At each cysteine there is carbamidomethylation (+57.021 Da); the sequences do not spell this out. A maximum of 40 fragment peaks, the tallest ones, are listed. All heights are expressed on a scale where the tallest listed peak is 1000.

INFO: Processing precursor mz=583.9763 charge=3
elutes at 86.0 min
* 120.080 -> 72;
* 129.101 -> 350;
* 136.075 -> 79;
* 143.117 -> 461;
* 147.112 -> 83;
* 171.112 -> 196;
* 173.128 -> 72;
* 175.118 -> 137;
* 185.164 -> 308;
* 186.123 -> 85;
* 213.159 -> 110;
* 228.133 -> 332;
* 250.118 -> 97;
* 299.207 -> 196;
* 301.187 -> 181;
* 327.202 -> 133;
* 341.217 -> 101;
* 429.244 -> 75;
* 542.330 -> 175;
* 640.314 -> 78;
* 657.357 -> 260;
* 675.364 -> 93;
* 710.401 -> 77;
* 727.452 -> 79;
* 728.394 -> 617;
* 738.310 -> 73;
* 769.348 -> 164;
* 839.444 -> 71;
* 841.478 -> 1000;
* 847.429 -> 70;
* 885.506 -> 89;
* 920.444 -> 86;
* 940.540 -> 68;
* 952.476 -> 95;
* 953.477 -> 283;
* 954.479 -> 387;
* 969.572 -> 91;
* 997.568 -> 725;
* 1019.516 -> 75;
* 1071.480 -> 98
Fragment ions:
mz,ion
175.118,y(1)+
847.429,y(7)+
1019.516,y(9)+
728.394,y(13)-NH3++
250.118,a(2)+
136.075,immonium Y
Sequence: NYQLLVTAQTDAEKR, probability 60%
Observed mass: 1748.907 Da
Probable co-eluting peptide: AVGVLADLQGPK [z=2] - y(1)+ 147.112, b(2)+ 171.112, b(3)+ 228.133, y(3)+ 301.187, b(4)+ 327.202, y(4)+ 429.244, y(5)+ 542.330, y(6)+ 657.357, y(8)+ 841.478, y(9)+ 940.540, y(10)+ 997.568

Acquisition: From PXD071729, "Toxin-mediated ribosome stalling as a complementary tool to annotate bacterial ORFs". Material from Mycobacterium tuberculosis H37Rv was analysed. The protein sample was treated with trypsin for digestion. Instrument = Orbitrap Eclipse.